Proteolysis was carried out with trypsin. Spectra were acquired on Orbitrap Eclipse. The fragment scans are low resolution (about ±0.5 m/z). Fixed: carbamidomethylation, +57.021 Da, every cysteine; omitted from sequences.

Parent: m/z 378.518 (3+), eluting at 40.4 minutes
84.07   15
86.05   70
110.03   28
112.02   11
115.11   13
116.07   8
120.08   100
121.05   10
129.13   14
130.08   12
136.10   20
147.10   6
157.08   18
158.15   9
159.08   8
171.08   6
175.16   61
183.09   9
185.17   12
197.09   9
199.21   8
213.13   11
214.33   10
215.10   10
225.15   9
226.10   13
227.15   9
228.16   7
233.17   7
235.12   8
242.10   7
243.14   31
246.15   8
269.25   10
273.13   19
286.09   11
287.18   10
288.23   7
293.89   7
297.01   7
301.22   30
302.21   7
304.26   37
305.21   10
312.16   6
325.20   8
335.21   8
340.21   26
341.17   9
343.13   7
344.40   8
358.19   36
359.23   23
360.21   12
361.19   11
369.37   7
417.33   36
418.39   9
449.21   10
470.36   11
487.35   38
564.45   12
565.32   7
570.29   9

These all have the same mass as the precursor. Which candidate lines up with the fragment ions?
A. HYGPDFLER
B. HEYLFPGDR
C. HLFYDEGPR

A: HYGPDFLER. How many b and y ions does each candidate match? 11 for A, 2 for B and 4 for C.

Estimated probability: 0.99
Peak assignments: L/I immonium (86.05); F immonium (120.08); Y immonium (136.10); y1 (175.16); b2 (301.22); y2 (304.26); y5(2+) or b3-18 (340.21); b3 (358.19); y3 (417.33); y3 iso1 (418.39); y4 (564.45); b5 (570.29)